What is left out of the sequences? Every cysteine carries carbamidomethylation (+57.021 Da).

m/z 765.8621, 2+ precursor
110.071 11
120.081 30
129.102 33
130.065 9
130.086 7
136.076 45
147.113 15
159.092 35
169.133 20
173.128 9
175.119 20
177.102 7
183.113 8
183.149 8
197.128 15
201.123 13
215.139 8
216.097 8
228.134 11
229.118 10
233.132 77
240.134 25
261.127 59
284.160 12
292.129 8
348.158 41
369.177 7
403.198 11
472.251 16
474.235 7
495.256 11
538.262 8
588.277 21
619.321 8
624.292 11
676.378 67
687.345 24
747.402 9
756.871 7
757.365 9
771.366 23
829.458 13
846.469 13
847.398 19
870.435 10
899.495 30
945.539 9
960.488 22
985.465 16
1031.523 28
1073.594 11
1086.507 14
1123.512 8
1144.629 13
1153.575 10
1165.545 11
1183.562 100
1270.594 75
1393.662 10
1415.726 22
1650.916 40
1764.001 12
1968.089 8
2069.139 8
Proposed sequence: M[Oxidation]ISPTDVFEFNSK
ID confidence: 0.99
Calculated monoisotopic mass: 1529.7072 Da
Precursor error: +1.6 ppm
Intensity explained: 42%
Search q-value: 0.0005
Measured neutral mass: 1529.710 Da
Peak identities:
- y1+, 147.113
- y4+, 495.256
- y6+, 771.366
- y7+, 870.435
- y8+, 985.465
- y9+, 1086.507
- y10+, 1183.562
- y11+, 1270.594
- b2+, 261.127
- b3+, 348.158
- y1-H2O+, 129.102
- y1-NH3+, 130.086
- b2-CH4SO+, 197.128
- b3-CH4SO+, 284.160
- a2+, 233.132
- Imm-F, 120.081

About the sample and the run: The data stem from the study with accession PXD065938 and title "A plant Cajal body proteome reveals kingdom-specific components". Material from Nicotiana benthamiana was analysed. Sample conditions: material: leaf nuclear fractions and isolated Cajal bodies; extract: fluorescence-activated sorted nuclei and particles, crosslink reversed; method: label-free, Orbitrap Exploris 480, top20 HCD; pooled peak list. Digestion protease: trypsin. Fragment m/z values are singly charged equivalents where a charge could be assigned, and as recorded otherwise.